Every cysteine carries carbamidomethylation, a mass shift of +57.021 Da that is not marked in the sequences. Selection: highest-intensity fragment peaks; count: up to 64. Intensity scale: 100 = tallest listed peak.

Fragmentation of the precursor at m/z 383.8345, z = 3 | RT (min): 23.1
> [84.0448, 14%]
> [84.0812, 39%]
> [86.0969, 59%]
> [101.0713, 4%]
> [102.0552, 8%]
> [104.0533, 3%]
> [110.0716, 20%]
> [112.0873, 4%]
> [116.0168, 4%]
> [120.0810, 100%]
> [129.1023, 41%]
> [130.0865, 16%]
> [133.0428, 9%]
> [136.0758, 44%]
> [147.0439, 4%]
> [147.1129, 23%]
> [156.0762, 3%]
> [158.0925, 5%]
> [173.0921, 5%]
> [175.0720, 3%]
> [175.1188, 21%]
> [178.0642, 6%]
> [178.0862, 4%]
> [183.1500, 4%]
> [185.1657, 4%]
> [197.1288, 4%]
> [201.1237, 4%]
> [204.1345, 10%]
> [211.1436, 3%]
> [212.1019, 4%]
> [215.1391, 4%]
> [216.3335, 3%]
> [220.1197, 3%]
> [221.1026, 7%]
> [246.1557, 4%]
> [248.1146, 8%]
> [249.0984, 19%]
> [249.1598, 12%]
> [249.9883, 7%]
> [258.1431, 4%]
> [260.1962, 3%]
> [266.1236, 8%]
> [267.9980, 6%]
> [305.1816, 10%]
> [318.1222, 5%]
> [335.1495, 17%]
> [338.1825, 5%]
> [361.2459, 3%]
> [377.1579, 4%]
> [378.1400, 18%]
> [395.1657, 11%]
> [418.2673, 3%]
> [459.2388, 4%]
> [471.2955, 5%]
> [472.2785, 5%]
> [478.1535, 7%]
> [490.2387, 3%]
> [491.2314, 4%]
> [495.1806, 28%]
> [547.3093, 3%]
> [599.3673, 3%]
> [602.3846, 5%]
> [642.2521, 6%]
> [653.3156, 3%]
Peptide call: QHELFCCR [0.99]
Formula: C47H72N16O14S2; Matched intensity: 53%; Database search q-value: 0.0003; Protein match: E3 ubiquitin-protein ligase ZNF598 (ZNF598, Q86UK7); Location: 141-148; Protein's organism: Homo sapiens; Order taken from the database: Q1-H2
Ion assignments:
> [84.0448, 14%] [immonium E-H2O]
> [84.0812, 39%] [none]
> [86.0969, 59%] [immonium L/I]
> [101.0713, 4%] [a1]
> [102.0552, 8%] [immonium E]
> [104.0533, 3%] [none]
> [110.0716, 20%] [immonium H]
> [112.0873, 4%] [immonium R-NH3]
> [116.0168, 4%] [none]
> [120.0810, 100%] [immonium F]
> [129.1023, 41%] [none]
> [130.0865, 16%] [none]
> [133.0428, 9%] [immonium C(cam)]
> [136.0758, 44%] [none]
> [147.0439, 4%] [none]
> [147.1129, 23%] [none]
> [156.0762, 3%] [none]
> [158.0925, 5%] [y1-NH3]
> [173.0921, 5%] [none]
> [175.0720, 3%] [none]
> [175.1188, 21%] [y1]
> [178.0642, 6%] [none]
> [178.0862, 4%] [none]
> [183.1500, 4%] [none]
> [185.1657, 4%] [none]
> [197.1288, 4%] [none]
> [201.1237, 4%] [none]
> [204.1345, 10%] [none]
> [211.1436, 3%] [none]
> [212.1019, 4%] [none]
> [215.1391, 4%] [none]
> [216.3335, 3%] [none]
> [220.1197, 3%] [none]
> [221.1026, 7%] [none]
> [246.1557, 4%] [none]
> [248.1146, 8%] [b2-H2O]
> [249.0984, 19%] [b2-NH3]
> [249.1598, 12%] [none]
> [249.9883, 7%] [none]
> [258.1431, 4%] [none]
> [260.1962, 3%] [none]
> [266.1236, 8%] [b2]
> [267.9980, 6%] [none]
> [305.1816, 10%] [none]
> [318.1222, 5%] [y2-NH3]
> [335.1495, 17%] [y2]
> [338.1825, 5%] [none]
> [361.2459, 3%] [none]
> [377.1579, 4%] [b3-H2O]
> [378.1400, 18%] [b3-NH3]
> [395.1657, 11%] [b3]
> [418.2673, 3%] [none]
> [459.2388, 4%] [none]
> [471.2955, 5%] [none]
> [472.2785, 5%] [none]
> [478.1535, 7%] [y3-NH3]
> [490.2387, 3%] [b4-H2O]
> [491.2314, 4%] [b4-NH3]
> [495.1806, 28%] [y3]
> [547.3093, 3%] [none]
> [599.3673, 3%] [none]
> [602.3846, 5%] [none]
> [642.2521, 6%] [y4]
> [653.3156, 3%] [none]

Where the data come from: Sample species: Homo sapiens. Protease used: trypsin. Which instrument and fragmentation? Q Exactive HF and HCD.